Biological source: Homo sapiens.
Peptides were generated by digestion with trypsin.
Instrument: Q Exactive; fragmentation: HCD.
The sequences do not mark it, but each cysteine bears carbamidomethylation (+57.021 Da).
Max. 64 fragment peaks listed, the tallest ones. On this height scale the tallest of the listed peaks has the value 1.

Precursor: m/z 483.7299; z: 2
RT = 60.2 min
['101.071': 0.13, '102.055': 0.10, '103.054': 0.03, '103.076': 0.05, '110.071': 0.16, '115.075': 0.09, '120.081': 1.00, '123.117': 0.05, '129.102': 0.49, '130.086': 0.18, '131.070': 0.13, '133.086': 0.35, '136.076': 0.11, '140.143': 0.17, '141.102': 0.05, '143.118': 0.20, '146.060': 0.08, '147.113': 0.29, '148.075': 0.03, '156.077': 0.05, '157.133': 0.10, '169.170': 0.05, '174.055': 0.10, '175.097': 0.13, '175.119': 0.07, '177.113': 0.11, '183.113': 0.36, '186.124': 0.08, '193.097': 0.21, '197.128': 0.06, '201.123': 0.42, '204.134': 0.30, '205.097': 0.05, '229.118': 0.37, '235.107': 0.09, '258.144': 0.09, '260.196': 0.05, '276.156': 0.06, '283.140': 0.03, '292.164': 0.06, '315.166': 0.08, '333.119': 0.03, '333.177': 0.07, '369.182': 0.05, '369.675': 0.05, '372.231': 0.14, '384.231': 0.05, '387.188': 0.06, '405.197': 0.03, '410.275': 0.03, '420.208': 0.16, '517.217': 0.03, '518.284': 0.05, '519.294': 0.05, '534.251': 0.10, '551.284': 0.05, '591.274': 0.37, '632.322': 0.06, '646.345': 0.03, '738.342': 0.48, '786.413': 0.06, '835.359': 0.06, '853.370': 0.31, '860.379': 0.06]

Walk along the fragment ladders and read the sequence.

Precursor: m/z 483.7299; charge: 2+; neutral mass: 965.445 Da.

y fragments, read from the C-terminus, starting with one water and one proton (19.018):
y1 147.113: +128.095 = K
y2 204.134: +57.021 = G
y3 333.177: +129.043 = perhaps E
y4 420.208: +87.031 = S
y5 534.251: +114.043 = N
y6 591.274: +57.023 = G
y7 738.342: +147.068 = F
y8 853.370: +115.028 = D
From the last y ion to the intact peptide (MH+): 113.08 = L/I

The steps fix LDFGNS[129.043 Da]GK, where a mass stands for residues that they leave open. Leu and Ile weigh the same, so both are written L.

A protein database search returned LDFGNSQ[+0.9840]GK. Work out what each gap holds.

The gap of 129.043 is Q[+0.9840], calculated 129.043.
The peptide's calculated mass is 965.445 Da.

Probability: 0.99
Assignments:
120.081,imm F
129.102,y1-H2O
130.086,y1-NH3
147.113,y1
186.124,y2-H2O
201.123,a2
204.134,y2
205.097,int FG
229.118,b2
315.166,y3-H2O
333.177,y3
369.675,y7²⁺
420.208,y4
534.251,y5
591.274,y6
738.342,y7
835.359,y8-H2O
853.370,y8